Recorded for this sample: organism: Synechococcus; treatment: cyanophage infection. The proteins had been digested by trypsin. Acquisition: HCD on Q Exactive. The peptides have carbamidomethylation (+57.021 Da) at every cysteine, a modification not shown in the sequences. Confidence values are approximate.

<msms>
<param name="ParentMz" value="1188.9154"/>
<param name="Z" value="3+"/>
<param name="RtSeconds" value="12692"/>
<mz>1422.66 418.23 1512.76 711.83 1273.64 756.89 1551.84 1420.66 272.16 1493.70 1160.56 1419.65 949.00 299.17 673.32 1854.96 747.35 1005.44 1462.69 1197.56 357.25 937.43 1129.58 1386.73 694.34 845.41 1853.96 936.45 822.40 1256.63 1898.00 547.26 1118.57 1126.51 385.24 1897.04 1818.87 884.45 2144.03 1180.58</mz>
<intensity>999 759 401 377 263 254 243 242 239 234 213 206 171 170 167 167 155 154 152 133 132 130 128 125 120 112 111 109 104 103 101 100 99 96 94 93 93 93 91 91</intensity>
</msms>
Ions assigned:
y4	418.23
y6	694.34
y7	822.40
y8	936.45
y9	1126.51
y10	1197.56
y12	1422.66
y12 2+	711.83
y13	1493.70
y13 2+	747.35
y15 2+	845.41
b3	299.17
b9	884.45
b11	1160.56
b12	1273.64
b13	1386.73
b17	1818.87
Ranked matches:
1. IGQITADGQFEILESTDGPVAPQAW[Trp->Kynurenin]NQFEPSSK	probable, 90%
Modified residues: oxidation to kynurenine on W25
Chemical formula: C157H238N40O55
Calculated mass: 3563.7056 Da
Explained intensity: 53%
Bond coverage: 15 of 32
Precursor neutral mass: 3563.724 Da
Order not shown by the fragments: I1-Q3, I4-Q9, F10-E11, E14-D17, P19-V20, P22-Q23, F28-E29, P30-K33